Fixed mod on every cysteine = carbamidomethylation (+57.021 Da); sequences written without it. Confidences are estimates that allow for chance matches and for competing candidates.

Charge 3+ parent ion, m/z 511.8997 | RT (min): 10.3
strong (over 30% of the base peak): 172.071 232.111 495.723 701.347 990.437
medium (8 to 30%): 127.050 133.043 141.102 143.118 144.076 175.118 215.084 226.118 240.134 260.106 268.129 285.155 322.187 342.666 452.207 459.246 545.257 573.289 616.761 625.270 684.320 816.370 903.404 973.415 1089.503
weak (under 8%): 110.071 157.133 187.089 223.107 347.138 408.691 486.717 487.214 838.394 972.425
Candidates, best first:
1. NGICVSSDQNHFR (prob. 99%)
Modifications: only the fixed ones | Calculated mass: 1532.6790 Da | Error: -1.1 ppm | Explained intensity: 88% | Backbone bonds with an ion: 11 of 12 | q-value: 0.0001
Explained peaks:
m/z 110.071: imm H
m/z 133.043: imm C(cam)
m/z 144.076: a2
m/z 172.071: b2
m/z 175.118: y1
m/z 232.111: int(CV-CO)
m/z 260.106: int(CV)
m/z 268.129: b3-NH3
m/z 285.155: b3
m/z 322.187: y2
m/z 342.666: y5-NH3²⁺
m/z 347.138: int(CVS)
m/z 408.691: y6²⁺
m/z 452.207: y7²⁺
m/z 459.246: y3
m/z 486.717: y8-H2O²⁺
m/z 487.214: y8-NH3²⁺
m/z 495.723: y8²⁺
m/z 545.257: y9²⁺
m/z 573.289: y4
m/z 616.761: y10-NH3²⁺
m/z 625.270: y10²⁺
m/z 684.320: y5-NH3
m/z 701.347: y5
m/z 816.370: y6
m/z 903.404: y7
m/z 972.425: y8-H2O
m/z 973.415: y8-NH3
m/z 990.437: y8
m/z 1089.503: y9

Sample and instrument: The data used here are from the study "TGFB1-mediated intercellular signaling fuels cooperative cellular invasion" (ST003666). Sample origin: Homo sapiens. The study asks how leader and follower cell subpopulations, isolated from a collectively invading cancer cell population by image-guided selection (SaGA), communicate during cooperative invasion. Conditioned media from the two subpopulations were compared by label-free proteomics to define differences in their secreted proteins. Sample conditions: material: conditioned medium; strain: leader subpopulation. The proteins underwent trypsin digestion. Precursors were fragmented using HCD; instrument: Thermo Orbitrap Fusion Lumos Tribrid.